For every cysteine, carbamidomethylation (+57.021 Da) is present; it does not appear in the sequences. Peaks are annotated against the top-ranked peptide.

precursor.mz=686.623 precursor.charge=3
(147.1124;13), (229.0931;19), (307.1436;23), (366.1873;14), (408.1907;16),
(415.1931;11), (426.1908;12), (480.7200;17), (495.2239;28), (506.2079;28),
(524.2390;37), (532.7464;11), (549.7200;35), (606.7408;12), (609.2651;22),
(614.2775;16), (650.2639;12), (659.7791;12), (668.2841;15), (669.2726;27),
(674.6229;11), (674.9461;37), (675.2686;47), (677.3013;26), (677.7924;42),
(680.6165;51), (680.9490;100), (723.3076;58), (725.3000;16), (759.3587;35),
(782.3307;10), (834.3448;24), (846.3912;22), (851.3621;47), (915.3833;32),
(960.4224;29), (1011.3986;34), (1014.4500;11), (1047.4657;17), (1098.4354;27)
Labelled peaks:
y1 +K 147.1124
y2 +C 307.1436
y3 +T 408.1907
y4 +S 495.2239
y5 +N 609.2651
y6 +N 723.3076
y7 +Q 851.3621
y7²⁺ 426.1908
y8 +C 1011.3986
y8²⁺ 506.2079
y9 +S 1098.4354
y9²⁺ 549.7200
y10²⁺ +N 606.7408
y11²⁺ +S 650.2639
y15²⁺ 915.3833
b2 +NN 229.0931
b6 759.3587
b7 +S 846.3912
b8 +N 960.4224
b8²⁺ 480.7200
b9 +S 1047.4657
b9²⁺ 524.2390
b11²⁺ +CQ 668.2841
b12²⁺ +N 725.3000
b13²⁺ +N 782.3307
y7-NH3 834.3448
b11-NH3²⁺ 659.7791
parent-H2O³⁺ 680.6165
parent-NH3³⁺ 680.9490
Top candidate: NNTRCLSNSCQNNSTCK
Posterior probability: 0.99
Elemental formula: C75H128N30O32S3
Calculated monoisotopic mass: 2056.8473 Da
Backbone bonds with an ion: 12 of 16
Measured neutral mass: 2056.847 Da

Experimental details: Conditions of this sample: run type: standard. Fragmentation by HCD. Sample: chemically synthesised peptides.